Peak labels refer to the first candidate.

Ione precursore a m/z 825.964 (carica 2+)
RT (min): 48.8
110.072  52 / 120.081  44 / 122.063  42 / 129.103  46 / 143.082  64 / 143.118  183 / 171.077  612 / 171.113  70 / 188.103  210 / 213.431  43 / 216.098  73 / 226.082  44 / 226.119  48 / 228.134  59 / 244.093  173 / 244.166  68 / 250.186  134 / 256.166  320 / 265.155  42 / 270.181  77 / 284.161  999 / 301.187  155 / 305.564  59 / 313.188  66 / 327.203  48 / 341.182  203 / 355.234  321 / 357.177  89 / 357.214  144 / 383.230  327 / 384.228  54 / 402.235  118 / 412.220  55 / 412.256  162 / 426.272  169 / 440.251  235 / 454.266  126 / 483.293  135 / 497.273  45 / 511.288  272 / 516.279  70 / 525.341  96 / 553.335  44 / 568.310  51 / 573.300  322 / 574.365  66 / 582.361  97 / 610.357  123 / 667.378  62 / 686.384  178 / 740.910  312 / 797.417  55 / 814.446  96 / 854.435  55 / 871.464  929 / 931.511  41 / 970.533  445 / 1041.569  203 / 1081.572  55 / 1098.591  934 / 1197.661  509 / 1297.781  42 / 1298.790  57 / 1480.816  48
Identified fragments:
244.166  y2
301.187  y3
402.235  y4
516.279  y5
573.300  y6
686.384  y7
814.446  y8
871.464  y9
970.533  y10
1041.569  y11
1098.591  y12
1197.661  y13
1480.816  y16
740.910  y16++
171.113  b2
284.161  b3
341.182  b4
454.266  b5
553.335  b6
610.357  b7
129.103  y1-H2O
384.228  y4-H2O
797.417  y8-NH3
854.435  y9-NH3
1081.572  y12-NH3
143.118  a2
256.166  a3
313.188  a4
426.272  a5
525.341  a6
582.361  a7
143.082  internal P[Oxidation]G-CO
171.077  internal P[Oxidation]G
188.103  internal NT-CO
216.098  internal NT
228.134  internal VGA
270.181  internal GIV
327.203  internal GIVG
383.230  internal P[Oxidation]GIV
440.251  internal P[Oxidation]GIVG
511.288  internal P[Oxidation]GIVGA
Proposed sequence: GIP[Oxidation]GIVGAVGQIGNTGPK [0.75]
Precursor neutral mass: 1649.913 Da

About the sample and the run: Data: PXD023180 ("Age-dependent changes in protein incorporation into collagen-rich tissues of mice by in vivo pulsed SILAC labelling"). Organism of origin: Mus musculus. Sample conditions: treatment: pulsed SILAC heavy lysine diet. enzyme=trypsin. Fragmentation = HCD.